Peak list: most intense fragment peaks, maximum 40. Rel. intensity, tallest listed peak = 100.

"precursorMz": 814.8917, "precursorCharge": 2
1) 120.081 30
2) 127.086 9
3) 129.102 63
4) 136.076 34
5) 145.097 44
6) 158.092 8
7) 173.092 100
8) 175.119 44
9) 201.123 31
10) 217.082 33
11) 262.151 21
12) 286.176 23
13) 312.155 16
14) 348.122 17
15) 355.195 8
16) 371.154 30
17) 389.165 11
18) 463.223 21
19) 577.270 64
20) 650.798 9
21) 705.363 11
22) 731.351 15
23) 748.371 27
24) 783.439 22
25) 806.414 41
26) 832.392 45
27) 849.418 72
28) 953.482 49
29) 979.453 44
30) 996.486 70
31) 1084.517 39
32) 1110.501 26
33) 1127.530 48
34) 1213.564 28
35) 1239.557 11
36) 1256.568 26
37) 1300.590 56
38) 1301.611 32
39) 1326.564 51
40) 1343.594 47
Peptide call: TAISEMFTK[+43.0058]NSNSR
Reliability: 0.90
PTMs: carbamylation on K9
Molecular formula: C66H109N21O25S
Mass error: +3.9 ppm
Share of listed intensity explained: 66%
Cleavages seen: 11 of 13
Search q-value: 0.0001
Protein match: Peptidase metallopeptidase domain-containing protein (DPMN_064345, A0A9D4CDF6)
Species: Dreissena polymorpha
Annotated peaks:
b2	173.092
y7	849.418
y8	996.486
y5	577.270
y11-NH3	1326.564
y9	1127.530
y11	1343.594
y7-NH3	832.392
y8-NH3	979.453
y1	175.119
a2	145.097
internal SE	217.082
internal IS	201.123
immonium F	120.081
y6	748.371
y10	1256.568
y9-NH3	1110.501
b3	286.176
y4	463.223
y2	262.151
internal SEM	348.122
y6-NH3	731.351
y1-NH3	158.092
b4-H2O	355.195

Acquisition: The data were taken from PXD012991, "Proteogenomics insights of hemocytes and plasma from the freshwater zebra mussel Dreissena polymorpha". The sample is from Dreissena polymorpha. Digested with trypsin. The experiment used Q Exactive as its mass spectrometer.